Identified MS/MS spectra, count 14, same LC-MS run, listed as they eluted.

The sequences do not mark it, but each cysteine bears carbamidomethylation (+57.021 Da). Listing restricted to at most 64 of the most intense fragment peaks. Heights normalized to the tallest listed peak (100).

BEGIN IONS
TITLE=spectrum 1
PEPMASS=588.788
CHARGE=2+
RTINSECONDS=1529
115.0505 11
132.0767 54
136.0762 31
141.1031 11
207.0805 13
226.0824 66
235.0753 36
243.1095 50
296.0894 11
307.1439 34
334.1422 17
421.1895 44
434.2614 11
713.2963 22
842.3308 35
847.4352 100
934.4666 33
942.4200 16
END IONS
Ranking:
1. NQSPGMQSTVK 90%
Chemical formula: C47H81N15O18S | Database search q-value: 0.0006
Annotation: b2-NH3+ (226.08), b2+ (243.11), y4+ (434.26), y8+ (847.44), y9+ (934.47)
Probably mixed in: M(ox)SVEYENCK (2+), giving b2+ (235.08), y2+ (307.14), b3+ (334.14), y3+ (421.19), y5+ (713.30), y6+ (842.33)

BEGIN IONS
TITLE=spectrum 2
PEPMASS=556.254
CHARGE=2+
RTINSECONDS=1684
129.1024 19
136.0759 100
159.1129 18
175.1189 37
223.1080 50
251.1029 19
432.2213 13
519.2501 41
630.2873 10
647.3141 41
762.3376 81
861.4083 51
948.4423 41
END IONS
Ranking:
1. YSVDQSAADR 99%
Chemical formula: C45H70N14O19 | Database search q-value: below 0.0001
Annotation: Imm-Y (136.08), y1+ (175.12), a2+ (223.11), b2+ (251.10), y4+ (432.22), y5+ (519.25), y6-NH3+ (630.29), y6+ (647.31), y7+ (762.34), y8+ (861.41), y9+ (948.44)

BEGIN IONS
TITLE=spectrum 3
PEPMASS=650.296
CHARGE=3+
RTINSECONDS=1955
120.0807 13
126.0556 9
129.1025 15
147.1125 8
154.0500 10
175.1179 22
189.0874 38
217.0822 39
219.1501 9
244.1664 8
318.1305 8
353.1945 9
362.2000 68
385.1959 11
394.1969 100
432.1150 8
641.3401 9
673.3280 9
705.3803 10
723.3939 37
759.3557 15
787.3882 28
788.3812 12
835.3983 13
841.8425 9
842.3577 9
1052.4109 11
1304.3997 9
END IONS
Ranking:
1. SETNGDVSASVDPPM(ox)RDR 90%
Chemical formula: C76H125N25O33S | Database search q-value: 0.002
Annotation: y1+ (175.12), a2+ (189.09), b2+ (217.08), b3+ (318.13), y6-CH4SO++ (362.20), y6-H2O++ (385.20), y6++ (394.20), y12++ (673.33), y6-CH4SO+ (723.39), y14++ (759.36), y6+ (787.39)

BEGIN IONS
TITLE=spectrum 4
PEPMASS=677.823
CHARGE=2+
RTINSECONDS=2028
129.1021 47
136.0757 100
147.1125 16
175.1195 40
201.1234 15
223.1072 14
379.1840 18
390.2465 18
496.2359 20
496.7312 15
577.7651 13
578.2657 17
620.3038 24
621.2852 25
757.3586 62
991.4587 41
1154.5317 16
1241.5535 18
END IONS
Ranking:
1. ISYSFHDDSKR 99%
Chemical formula: C59H87N17O20 | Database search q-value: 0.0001
Annotation: Imm-Y (136.08), y1+ (175.12), b2+ (201.12), y6++ (379.18), y3+ (390.25), y8++ (496.24), y9++ (577.77), y9++ isotope (578.27), y5+ (620.30), y10++ (621.29), y6+ (757.36), y8+ (991.46), y9+ (1154.53), y10+ (1241.55)

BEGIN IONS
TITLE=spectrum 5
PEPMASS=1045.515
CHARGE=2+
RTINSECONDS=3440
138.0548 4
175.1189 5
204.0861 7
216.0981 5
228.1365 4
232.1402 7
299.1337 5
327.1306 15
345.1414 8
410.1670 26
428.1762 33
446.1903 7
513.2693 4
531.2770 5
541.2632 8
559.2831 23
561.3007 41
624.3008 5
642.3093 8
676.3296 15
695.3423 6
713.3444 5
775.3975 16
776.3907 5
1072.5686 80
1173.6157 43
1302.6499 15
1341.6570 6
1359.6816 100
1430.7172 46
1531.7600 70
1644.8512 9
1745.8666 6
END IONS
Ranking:
1. ESQTLTAGETPTVVDTEVGR 99%
Chemical formula: C86H144N24O36 | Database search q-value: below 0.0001
Annotation: y1+ (175.12), internal-SQ (216.10), y2+ (232.14), b3-H2O+ (327.13), b3+ (345.14), b4-H2O+ (428.18), b4+ (446.19), b5-H2O+ (541.26), y5+ (561.30), b6-H2O+ (642.31), y6+ (676.33), b7-H2O+ (713.34), y7+ (775.40), y10+ (1072.57), y11+ (1173.62), y12+ (1302.65), y13+ (1359.68), y14+ (1430.72), y15+ (1531.76), y16+ (1644.85)

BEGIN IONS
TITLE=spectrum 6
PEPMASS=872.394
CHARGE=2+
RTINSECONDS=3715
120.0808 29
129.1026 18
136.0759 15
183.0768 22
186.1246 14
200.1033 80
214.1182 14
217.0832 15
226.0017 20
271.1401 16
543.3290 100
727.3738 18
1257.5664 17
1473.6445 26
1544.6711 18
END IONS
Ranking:
1. AQASEDSAAADAFTNFK 90%
Chemical formula: C74H110N20O29 | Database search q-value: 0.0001
Annotation: Imm-F (120.08), y1-H2O+ (129.10), b2-NH3+ (183.08), b2+ (200.10), internal-AAA (214.12), internal-SE (217.08), b3+ (271.14), y6+ (727.37), y12+ (1257.57), y14+ (1473.64), y15+ (1544.67)

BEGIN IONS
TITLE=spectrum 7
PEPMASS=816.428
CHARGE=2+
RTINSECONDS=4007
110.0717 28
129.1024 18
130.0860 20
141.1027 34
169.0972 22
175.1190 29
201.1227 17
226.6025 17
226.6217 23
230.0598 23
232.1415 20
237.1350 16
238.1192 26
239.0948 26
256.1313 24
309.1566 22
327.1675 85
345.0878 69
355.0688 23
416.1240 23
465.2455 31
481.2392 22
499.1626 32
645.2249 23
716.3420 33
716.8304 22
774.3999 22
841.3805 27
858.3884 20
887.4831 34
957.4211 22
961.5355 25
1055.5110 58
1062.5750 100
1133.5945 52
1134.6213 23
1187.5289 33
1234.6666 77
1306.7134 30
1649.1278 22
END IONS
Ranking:
1. APSAATATGFFQVHVK 90%
Chemical formula: C75H114N20O21 | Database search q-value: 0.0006
Annotation: Imm-H (110.07), y1-H2O+ (129.10), y1-NH3+ (130.09), a2+ (141.10), b2+ (169.10), internal-VH (237.14), b3-H2O+ (238.12), b3+ (256.13), b4-H2O+ (309.16), b4+ (327.17), b6-H2O+ (481.24), y7-NH3+ (887.48), y8+ (961.54), y9+ (1062.58), y10+ (1133.59), y11+ (1234.67)

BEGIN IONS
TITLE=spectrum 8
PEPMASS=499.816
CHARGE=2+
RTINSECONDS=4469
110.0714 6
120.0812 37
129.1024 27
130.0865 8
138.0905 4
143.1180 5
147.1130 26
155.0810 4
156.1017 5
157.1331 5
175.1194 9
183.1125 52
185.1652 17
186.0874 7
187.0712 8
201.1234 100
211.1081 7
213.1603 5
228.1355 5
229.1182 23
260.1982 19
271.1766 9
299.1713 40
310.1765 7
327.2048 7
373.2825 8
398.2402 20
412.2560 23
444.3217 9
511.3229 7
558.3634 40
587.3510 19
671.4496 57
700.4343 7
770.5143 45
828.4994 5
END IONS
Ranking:
1. EVVLNALLK 99%
Chemical formula: C46H83N11O13 | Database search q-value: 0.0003
Annotation: y1-H2O+ (129.10), y1-NH3+ (130.09), y1+ (147.11), internal-VL-CO (185.17), internal-NA (186.09), a2+ (201.12), b2-H2O+ (211.11), internal-VL (213.16), internal-LN (228.14), b2+ (229.12), y2+ (260.20), internal-LNA (299.17), b3-H2O+ (310.18), internal-VLN (327.20), y3+ (373.28), internal-VLNA (398.24), internal-LNAL (412.26), y4+ (444.32), y5+ (558.36), y6+ (671.45), y7+ (770.51)

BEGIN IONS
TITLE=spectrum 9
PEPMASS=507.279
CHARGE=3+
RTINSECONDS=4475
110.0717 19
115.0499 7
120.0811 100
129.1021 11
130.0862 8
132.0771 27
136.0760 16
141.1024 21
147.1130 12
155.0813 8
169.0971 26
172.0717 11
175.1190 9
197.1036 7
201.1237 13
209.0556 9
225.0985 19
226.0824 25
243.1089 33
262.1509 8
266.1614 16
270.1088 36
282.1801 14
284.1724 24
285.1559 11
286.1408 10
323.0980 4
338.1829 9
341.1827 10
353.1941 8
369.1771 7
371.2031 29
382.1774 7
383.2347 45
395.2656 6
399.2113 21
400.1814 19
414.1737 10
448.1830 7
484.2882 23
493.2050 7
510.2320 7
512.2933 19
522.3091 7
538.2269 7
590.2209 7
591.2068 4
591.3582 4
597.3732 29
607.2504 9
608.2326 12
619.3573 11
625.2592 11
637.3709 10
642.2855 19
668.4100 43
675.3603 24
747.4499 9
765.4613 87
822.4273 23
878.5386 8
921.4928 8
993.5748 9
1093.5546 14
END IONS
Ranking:
1. NQNGLDIPALLSHK 99%
Chemical formula: C66H110N20O21 | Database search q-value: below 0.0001
Annotation: Imm-H (110.07), y1-H2O+ (129.10), y1-NH3+ (130.09), internal-PA-CO (141.10), y1+ (147.11), internal-PA (169.10), internal-NG (172.07), internal-LS (201.12), b2-H2O+ (225.10), b2-NH3+ (226.08), b2+ (243.11), y2-H2O+ (266.16), internal-IPA (282.18), y2+ (284.17), internal-NGL (285.16), internal-GLD (286.14), internal-LSH (338.18), y3-H2O+ (353.19), y3+ (371.20), y7++ (383.23), internal-IPAL (395.27), internal-NGLD (400.18), b4+ (414.17), y4+ (484.29), b5-NH3+ (510.23), y5+ (597.37), internal-PALLSH (619.36), b6-NH3+ (625.26), b6+ (642.29), y6+ (668.41), y7-H2O+ (747.45), y7+ (765.46), y8+ (878.54), y9+ (993.57)

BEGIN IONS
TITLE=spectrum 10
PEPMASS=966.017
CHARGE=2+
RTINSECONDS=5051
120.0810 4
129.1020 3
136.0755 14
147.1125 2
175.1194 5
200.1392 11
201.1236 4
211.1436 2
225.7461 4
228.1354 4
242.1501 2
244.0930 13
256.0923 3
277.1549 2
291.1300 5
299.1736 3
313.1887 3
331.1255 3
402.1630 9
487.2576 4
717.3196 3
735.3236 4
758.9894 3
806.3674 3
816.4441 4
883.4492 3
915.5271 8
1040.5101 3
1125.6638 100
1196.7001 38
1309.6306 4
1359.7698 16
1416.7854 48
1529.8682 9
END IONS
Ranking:
1. ASDQLGYAPIVTLQEGIR 90%
Chemical formula: C85H139N23O28 | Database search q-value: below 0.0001
Annotation: Imm-Y (136.08), y1+ (175.12), internal-VT (201.12), internal-PI (211.14), internal-QL (242.15), internal-DQ (244.09), b3-H2O+ (256.09), internal-QLG (299.17), internal-SDQ (331.13), b4+ (402.16), b7-H2O+ (717.32), b8+ (806.37), y8+ (915.53), y10+ (1125.66), y11+ (1196.70), y12+ (1359.77), y13+ (1416.79), y14+ (1529.87)

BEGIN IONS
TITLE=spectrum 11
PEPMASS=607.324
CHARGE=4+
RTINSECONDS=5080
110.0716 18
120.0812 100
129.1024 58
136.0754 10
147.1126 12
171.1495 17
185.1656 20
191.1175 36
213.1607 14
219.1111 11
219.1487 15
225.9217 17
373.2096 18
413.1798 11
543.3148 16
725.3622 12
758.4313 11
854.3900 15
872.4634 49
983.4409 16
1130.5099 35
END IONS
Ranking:
1. AFLKPSNNLLVVFEETGGHPEK 90%
Chemical formula: C111H172N28O33 | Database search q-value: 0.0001
Annotation: Imm-H (110.07), Imm-F (120.08), y1-H2O+ (129.10), y1+ (147.11), internal-LV-CO (185.17), a2+ (191.12), internal-LV (213.16), b2+ (219.11), y3+ (373.21), internal-PSNN (413.18), y7+ (725.36), b7+ (758.43), y8+ (854.39), b8+ (872.46), y9+ (983.44), y10+ (1130.51)

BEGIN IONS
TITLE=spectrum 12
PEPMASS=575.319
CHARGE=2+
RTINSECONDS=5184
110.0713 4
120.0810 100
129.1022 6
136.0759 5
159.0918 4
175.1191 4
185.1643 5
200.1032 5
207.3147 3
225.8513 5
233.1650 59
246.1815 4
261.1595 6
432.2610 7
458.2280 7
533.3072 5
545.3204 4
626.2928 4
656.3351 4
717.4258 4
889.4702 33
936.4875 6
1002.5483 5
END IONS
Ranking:
1. FLGDIATWVK 99%
Chemical formula: C56H84N12O14 | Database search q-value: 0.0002
Annotation: Imm-F (120.08), y1-H2O+ (129.10), Imm-W (159.09), a2+ (233.17), y2+ (246.18), b2+ (261.16), y3+ (432.26), y4+ (533.31), y6+ (717.43), y8+ (889.47), y9+ (1002.55)

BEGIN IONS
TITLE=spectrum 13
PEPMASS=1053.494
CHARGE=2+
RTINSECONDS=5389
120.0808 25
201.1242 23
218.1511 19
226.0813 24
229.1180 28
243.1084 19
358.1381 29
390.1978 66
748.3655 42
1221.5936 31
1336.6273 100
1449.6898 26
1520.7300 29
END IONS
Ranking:
1. VENQDAIDTCIVNMLGDAK 90%
Chemical formula: C86H144N24O33S2 | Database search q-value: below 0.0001
Annotation: a2+ (201.12), y2+ (218.15), b2+ (229.12), internal-NQ (243.11), internal-NQD (358.14), y4+ (390.20), y7+ (748.37), y11+ (1221.59), y12+ (1336.63), y13+ (1449.69), y14+ (1520.73)

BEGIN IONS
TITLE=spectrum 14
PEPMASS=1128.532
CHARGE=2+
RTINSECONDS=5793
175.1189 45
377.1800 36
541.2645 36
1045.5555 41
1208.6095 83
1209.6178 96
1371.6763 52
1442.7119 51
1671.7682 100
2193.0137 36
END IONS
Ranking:
1. LCPTLNDAYYNWAIAISDR 90%
Chemical formula: C101H150N26O31S | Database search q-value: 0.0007
Annotation: y1+ (175.12), y3+ (377.18), internal-PTLND (541.26), y9+ (1045.56), y10+ (1208.61), y10+ isotope (1209.62), y11+ (1371.68), y12+ (1442.71), y14+ (1671.77)

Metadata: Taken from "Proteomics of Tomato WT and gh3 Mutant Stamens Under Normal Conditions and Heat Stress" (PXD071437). Sample organism: Solanum lycopersicum. Stamens ground, lysed in SDT buffer, FASP tryptic digestion, nano-UPLC coupled to Q Exactive Plus orbitrap mass spectrometer. Experimental condition: strain: Micro-Tom; material: stamens from 10 mm floral buds. Digestion of the proteins employed trypsin.